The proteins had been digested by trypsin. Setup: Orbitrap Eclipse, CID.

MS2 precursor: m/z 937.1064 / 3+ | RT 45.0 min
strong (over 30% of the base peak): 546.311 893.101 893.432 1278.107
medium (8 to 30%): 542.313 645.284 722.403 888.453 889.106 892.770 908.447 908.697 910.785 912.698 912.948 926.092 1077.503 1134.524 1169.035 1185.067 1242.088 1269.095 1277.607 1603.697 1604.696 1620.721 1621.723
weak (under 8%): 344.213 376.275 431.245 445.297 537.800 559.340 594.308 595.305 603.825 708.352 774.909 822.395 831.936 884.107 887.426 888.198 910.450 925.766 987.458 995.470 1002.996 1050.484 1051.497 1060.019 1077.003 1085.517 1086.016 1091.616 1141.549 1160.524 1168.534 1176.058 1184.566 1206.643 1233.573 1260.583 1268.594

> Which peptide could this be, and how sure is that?
1. [TMT6plex]-NSYNNNNNNNIDVNRYNS[Phospho]K[TMT6plex] - 99%

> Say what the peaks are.
b1 = 344.213 | y1 = 376.275 | b2 = 431.245 | y2-H3PO4 = 445.297 | y7-H3PO4++ = 546.311 | y3-H3PO4 = 559.340 | b3 = 594.308 | y7++ = 595.305 | y8-H3PO4++ = 603.825 | b4 = 708.352 | y4-H3PO4 = 722.403 | b5 = 822.395 | y13-H3PO4++ = 888.453 | b15++ = 995.470 | b7 = 1050.484 | y15++ = 1051.497 | b16++ = 1077.003 | b16++ isotope = 1077.503 | y7-H3PO4 = 1091.616 | b18-H3PO4++ = 1168.534 | y18-H3PO4++ = 1184.566 | y18-H3PO4++ isotope = 1185.067 | y8-H3PO4 = 1206.643 | b12-NH3 = 1603.697 | b12-NH3 isotope = 1604.696 | b12 = 1620.721 | b12 isotope = 1621.723

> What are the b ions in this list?
b1, b2, b3, b4, b5, b7, b12, b15 and b16.